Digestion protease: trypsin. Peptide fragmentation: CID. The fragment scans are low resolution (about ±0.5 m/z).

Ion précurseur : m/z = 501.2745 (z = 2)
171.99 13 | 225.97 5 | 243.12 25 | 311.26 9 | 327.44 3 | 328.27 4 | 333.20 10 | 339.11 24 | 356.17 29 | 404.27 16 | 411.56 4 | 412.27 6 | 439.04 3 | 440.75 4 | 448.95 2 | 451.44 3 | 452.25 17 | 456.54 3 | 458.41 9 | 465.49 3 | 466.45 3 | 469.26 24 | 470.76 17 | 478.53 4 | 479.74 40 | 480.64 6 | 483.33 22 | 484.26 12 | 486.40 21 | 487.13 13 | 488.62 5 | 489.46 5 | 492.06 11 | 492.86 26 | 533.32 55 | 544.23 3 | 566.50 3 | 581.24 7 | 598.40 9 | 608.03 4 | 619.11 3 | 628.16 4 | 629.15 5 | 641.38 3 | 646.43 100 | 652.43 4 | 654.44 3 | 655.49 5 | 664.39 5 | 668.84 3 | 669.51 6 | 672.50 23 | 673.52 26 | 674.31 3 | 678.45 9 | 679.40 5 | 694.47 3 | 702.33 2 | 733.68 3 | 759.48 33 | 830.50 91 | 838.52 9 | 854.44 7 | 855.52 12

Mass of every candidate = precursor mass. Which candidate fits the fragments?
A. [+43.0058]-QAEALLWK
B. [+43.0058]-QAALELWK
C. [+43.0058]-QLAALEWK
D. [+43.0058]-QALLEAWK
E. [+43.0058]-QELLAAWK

The answer is D, [+43.0058]-QALLEAWK. A count of matched b and y ions gives 7 for A, 7 for B, 7 for C, 13 for D and 7 for E.

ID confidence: 85%
Annotated peaks: 646.43 (y5) | 830.50 (y7) | 533.32 (y4) | 759.48 (y6) | 356.17 (b3) | 243.12 (b2) | 339.11 (b3-NH3) | 469.26 (b4) | 452.25 (b4-NH3) | 404.27 (y3) | 171.99 (b1) | 855.52 (b7) | 333.20 (y2) | 838.52 (b7-NH3) | 598.40 (b5) | 581.24 (b5-NH3) | 669.51 (b6) | 328.27 (a3) | 652.43 (b6-NH3) | 641.38 (a6)